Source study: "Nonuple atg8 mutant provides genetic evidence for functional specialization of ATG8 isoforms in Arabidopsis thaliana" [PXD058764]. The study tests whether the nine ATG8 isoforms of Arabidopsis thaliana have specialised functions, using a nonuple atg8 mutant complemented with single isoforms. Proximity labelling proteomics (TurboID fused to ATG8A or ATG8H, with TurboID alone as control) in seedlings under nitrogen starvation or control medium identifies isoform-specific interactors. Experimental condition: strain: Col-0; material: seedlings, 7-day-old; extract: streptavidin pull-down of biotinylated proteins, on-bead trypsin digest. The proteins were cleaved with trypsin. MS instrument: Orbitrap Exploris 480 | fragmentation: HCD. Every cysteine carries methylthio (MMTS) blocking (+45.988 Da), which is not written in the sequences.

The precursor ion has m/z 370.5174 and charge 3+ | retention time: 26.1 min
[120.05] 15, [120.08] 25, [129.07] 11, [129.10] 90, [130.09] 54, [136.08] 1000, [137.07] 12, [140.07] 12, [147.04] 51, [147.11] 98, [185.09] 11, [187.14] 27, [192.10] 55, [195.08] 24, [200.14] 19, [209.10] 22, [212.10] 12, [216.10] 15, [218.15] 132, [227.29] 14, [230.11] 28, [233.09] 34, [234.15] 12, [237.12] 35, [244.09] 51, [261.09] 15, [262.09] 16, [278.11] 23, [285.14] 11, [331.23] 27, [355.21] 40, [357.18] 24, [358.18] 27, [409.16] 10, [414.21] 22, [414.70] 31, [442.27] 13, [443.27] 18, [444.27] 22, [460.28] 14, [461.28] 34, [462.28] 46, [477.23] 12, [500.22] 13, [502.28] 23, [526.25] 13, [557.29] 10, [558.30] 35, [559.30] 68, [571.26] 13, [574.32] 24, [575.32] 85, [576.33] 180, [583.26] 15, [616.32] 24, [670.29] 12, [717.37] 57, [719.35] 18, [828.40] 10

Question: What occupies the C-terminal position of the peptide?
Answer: Lysine (K).

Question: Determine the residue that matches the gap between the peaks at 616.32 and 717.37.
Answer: A difference of 101.05 is observed; it matches threonine (T), residue mass 101.05.

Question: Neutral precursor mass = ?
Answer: Neutral mass = 3 × (m/z − 1.00728) = 1108.530 Da.

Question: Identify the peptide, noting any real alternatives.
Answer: YTQTNFHAK [99%]

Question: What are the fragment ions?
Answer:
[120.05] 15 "?", [120.08] 25 "imm(F)", [129.07] 11 "?", [129.10] 90 "y1-H2O", [130.09] 54 "y1-NH3", [136.08] 1000 "imm(Y)", [137.07] 12 "?", [140.07] 12 "?", [147.04] 51 "?", [147.11] 98 "y1", [185.09] 11 "?", [187.14] 27 "?", [192.10] 55 "?", [195.08] 24 "?", [200.14] 19 "y2-H2O", [209.10] 22 "internal HA", [212.10] 12 "internal TQ-H2O", [216.10] 15 "internal TN", [218.15] 132 "y2", [227.29] 14 "?", [230.11] 28 "internal TQ", [233.09] 34 "?", [234.15] 12 "?", [237.12] 35 "a2", [244.09] 51 "?", [261.09] 15 "?", [262.09] 16 "?", [278.11] 23 "?", [285.14] 11 "internal FH", [331.23] 27 "?", [355.21] 40 "y3", [357.18] 24 "?", [358.18] 27 "?", [409.16] 10 "?", [414.21] 22 "y7-H2O 2+", [414.70] 31 "y7-NH3 2+", [442.27] 13 "?", [443.27] 18 "?", [444.27] 22 "?", [460.28] 14 "?", [461.28] 34 "?", [462.28] 46 "?", [477.23] 12 "?", [500.22] 13 "internal TNFH", [502.28] 23 "y4", [526.25] 13 "?", [557.29] 10 "?", [558.30] 35 "?", [559.30] 68 "?", [571.26] 13 "?", [574.32] 24 "?", [575.32] 85 "?", [576.33] 180 "?", [583.26] 15 "?", [616.32] 24 "y5", [670.29] 12 "?", [717.37] 57 "y6", [719.35] 18 "?", [828.40] 10 "y7-NH3"

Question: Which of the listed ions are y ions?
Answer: y1, y2, y3, y4, y5 and y6.

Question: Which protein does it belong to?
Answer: Nucleolar GTP-binding protein 1 (At1g50920, Q9C6I8), residues 53 to 61 (shared; other genes: 1).

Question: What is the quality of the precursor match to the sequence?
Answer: Since the calculated m/z is 370.5173, the error works out to +0.2 ppm.

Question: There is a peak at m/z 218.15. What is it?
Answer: Assignment for m/z 218.15: y2, i.e. the last 2 residues (AK), charge 1+.